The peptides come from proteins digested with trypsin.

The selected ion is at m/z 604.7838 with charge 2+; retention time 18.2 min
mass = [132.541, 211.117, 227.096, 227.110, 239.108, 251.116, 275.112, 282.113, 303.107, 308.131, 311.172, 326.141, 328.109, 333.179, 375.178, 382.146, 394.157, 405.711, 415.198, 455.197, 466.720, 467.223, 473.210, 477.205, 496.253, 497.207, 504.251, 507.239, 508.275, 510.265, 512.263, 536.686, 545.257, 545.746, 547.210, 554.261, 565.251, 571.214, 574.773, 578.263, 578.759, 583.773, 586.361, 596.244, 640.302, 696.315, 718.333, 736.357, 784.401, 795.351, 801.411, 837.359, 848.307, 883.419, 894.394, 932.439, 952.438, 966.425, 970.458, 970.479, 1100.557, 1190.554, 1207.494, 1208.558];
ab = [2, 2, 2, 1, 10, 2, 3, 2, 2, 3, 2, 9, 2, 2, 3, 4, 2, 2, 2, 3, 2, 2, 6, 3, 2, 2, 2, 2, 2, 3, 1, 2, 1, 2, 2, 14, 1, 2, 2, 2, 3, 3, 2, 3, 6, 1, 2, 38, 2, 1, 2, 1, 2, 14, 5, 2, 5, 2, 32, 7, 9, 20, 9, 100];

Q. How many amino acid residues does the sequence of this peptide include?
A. Its length is 10 residues.

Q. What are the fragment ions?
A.
510.265 y4
736.357 y6
883.419 y7
970.458 y8
554.261 y9^2
239.108 b2
326.141 b3
473.210 b4
952.438 y8-18
545.257 y9-18^2
545.746 y9-17^2
308.131 b3-18
455.197 b4-18
211.117 a2
1208.558 parent

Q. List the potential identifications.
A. THSFPEFTSR
Confidence: 0.99

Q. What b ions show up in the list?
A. b2, b3 and b4.

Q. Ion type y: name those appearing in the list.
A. y4, y6, y7, y8 and y9.

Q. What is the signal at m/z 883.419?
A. m/z 883.419 = y7; the last 7 residues (FPEFTSR), charge 1+.

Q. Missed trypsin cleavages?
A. Missed cleavages: none.